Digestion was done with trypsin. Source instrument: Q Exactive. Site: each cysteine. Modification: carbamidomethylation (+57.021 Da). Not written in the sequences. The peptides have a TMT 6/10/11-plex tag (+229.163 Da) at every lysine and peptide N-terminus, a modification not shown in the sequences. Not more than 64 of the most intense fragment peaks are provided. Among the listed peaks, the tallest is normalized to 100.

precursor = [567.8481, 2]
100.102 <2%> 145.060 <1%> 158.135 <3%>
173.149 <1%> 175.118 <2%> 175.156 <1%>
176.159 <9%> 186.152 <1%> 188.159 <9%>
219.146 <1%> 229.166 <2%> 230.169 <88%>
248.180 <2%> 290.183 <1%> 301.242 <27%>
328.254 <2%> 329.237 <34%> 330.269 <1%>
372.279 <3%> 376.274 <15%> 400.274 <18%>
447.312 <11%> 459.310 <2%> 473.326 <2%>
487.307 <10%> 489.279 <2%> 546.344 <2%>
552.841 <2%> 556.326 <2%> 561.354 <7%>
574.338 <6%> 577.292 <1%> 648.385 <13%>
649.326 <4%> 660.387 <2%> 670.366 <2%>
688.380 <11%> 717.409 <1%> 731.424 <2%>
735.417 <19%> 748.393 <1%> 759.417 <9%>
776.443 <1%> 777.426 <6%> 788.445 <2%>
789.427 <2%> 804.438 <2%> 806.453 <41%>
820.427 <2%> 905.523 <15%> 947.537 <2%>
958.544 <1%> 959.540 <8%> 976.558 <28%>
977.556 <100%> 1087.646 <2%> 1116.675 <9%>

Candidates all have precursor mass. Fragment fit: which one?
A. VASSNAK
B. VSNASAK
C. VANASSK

Which one? A, VASSNAK. Totals of matched b and y ions: 12 for A, 6 for B and 6 for C.

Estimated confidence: 0.99
Assigned peaks: y1 (376.27) | y2 (447.31) | y3 (561.35) | y4 (648.39) | y5 (735.42) | y6 (806.45) | b1 (329.24) | b2 (400.27) | b3 (487.31) | b4 (574.34) | b5 (688.38) | b6 (759.42) | y5-H2O (717.41) | y6-H2O (788.45) | y6-NH3 (789.43) | b4-H2O (556.33) | b5-H2O (670.37) | a1 (301.24) | a2 (372.28) | a3 (459.31) | a4 (546.34) | a5 (660.39) | a6 (731.42) | tag ion (230.17)